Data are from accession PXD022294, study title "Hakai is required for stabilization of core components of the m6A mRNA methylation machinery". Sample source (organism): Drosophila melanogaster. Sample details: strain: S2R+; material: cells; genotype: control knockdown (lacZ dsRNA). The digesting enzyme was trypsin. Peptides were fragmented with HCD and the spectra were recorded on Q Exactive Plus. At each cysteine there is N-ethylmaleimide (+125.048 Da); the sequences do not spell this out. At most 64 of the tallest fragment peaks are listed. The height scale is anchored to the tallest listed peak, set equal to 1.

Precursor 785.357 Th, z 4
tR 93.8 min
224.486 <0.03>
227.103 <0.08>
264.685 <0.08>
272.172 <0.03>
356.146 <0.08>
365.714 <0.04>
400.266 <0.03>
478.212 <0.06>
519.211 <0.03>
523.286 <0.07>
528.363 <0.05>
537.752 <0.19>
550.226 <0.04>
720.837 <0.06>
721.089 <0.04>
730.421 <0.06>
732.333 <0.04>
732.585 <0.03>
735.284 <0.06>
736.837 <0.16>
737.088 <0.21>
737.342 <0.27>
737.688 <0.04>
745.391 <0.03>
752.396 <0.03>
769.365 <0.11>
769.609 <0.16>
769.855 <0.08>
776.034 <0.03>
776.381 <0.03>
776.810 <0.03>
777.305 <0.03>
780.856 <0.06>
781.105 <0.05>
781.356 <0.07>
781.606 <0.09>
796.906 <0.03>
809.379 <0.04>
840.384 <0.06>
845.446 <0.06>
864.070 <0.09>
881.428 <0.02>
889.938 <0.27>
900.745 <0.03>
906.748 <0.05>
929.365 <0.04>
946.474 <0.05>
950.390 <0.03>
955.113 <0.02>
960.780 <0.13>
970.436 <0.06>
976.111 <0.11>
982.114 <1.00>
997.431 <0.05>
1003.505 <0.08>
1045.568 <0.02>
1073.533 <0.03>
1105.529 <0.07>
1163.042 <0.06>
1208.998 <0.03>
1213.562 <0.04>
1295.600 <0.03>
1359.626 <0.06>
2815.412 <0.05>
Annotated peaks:
272.172: y2
400.266: y3
528.363: y4
264.685: y4^2+
730.421: y6
365.714: y6^2+
845.446: y7
1045.568: y9
523.286: y9^2+
796.906: y13^2+
889.938: y15^2+
946.474: y16^2+
1003.505: y17^2+
1105.529: y19^2+
1163.042: y20^2+
1213.562: y21^2+
809.379: y21^3+
1359.626: y23^2+
906.748: y23^3+
982.114: y25^3+
736.837: y25^4+
550.226: b5
929.365: b8
881.428: y15-NH3^2+
1073.533: y19-CH4SO^2+
780.856: parent-H2O^4+
781.105: parent-NH3^4+
227.103: internal PE
356.146: internal PEE
519.211: internal PEEY
735.284: internal PEEYTD
737.088: y25^4+ iso1
737.342: y25^4+ iso2
781.356: parent-NH3^4+ iso1
781.606: parent-NH3^4+ iso2
Proposed peptide: GHPEEYTDGM(ox)NLGEERFDSIDSDKKPR [99%]
Modified residues: oxidation on M10 | Elemental formula: C131H200N38O50S | Intensity explained: 67% | Organism: Drosophila melanogaster | Measured neutral mass: 3137.399 Da